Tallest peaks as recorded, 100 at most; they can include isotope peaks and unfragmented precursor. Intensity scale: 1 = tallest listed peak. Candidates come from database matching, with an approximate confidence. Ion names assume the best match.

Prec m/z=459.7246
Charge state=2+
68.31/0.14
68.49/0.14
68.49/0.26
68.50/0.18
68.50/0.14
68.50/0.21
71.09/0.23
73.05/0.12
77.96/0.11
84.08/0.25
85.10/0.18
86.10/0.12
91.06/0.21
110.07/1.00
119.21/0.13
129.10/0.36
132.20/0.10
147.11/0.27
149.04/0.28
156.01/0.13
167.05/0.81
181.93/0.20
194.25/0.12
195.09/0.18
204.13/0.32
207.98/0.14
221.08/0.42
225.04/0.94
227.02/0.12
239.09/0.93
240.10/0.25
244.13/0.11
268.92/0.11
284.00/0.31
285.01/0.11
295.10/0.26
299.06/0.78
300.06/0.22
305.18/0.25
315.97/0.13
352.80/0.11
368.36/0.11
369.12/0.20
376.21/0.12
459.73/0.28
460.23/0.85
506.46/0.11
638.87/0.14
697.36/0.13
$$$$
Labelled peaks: 84.08 (K-NH3 immonium), 110.07 (H immonium), 129.10 (y(1)-H2O), 147.11 (y(1)), 195.09 (b(2)), 204.13 (y(2)), 305.18 (y(3)), 376.21 (y(4)), 459.73 (precursor^2)
Interpretation: HGYNAATGK
Reliability: very high
PTMs: none; Formula: C39H59N13O13; Intensity explained: 23%; Cleavages seen: 5 of 8; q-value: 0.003; Precursor neutral mass: 917.435 Da; Order taken from the database: H1-G2, Y3-A5

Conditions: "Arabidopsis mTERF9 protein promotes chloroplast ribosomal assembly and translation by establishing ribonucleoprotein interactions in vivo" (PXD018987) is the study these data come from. The sample comes from Arabidopsis thaliana. The digest was prepared with trypsin. MS used: Q Exactive.